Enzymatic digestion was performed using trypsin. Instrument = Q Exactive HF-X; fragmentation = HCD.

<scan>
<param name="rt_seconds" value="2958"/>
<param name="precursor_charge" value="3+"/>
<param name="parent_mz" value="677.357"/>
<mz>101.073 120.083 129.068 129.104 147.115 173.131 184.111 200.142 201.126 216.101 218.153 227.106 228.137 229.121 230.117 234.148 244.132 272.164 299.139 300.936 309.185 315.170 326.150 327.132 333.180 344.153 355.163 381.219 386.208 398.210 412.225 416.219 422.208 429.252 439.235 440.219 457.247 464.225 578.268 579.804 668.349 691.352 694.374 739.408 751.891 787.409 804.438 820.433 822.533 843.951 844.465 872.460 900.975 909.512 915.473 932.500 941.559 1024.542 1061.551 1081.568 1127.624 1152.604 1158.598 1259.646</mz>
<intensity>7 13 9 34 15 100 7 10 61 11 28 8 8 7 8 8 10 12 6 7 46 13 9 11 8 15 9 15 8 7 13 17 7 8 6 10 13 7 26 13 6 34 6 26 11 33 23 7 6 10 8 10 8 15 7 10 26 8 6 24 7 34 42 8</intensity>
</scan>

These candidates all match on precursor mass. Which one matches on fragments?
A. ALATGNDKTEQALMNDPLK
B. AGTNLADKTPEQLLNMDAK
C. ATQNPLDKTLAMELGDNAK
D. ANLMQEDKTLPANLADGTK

Result: B, AGTNLADKTPEQLLNMDAK.

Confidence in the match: high
Fragment ions: a2 101.073, b2 129.068, y1-18 129.104, y1 147.115, y2-18 200.142, y2-17 201.126, TN internal 216.101, y2 218.153, PE internal 227.106, NL internal 228.137, b3 230.117, DK internal 244.132, y3-18 315.170, b4-18 326.150, b4-17 327.132, y3 333.180, b8^2 386.208, ADKT internal 416.219, a5 429.252, b5-18 439.235, b5-17 440.219, b5 457.247, y4 464.225, y5 578.268, y10^2 579.804, y6 691.352, y12^2 694.374, y13^2 751.891, y14^2 787.409, y7 804.438, y15^2 843.951, a9 844.465, b9 872.460, y16^2 900.975, y8-17 915.473, y8 932.500, y9 1061.551, y10 1158.598, y11 1259.646
Probable second peptide in the scan: SIAGDGLSTAVFSK (2+, m/z 676.87): y2 234.148, b3 272.164, y3 381.219, y7 739.408, y9 909.512, y10 1024.542, y11 1081.568, y12 1152.604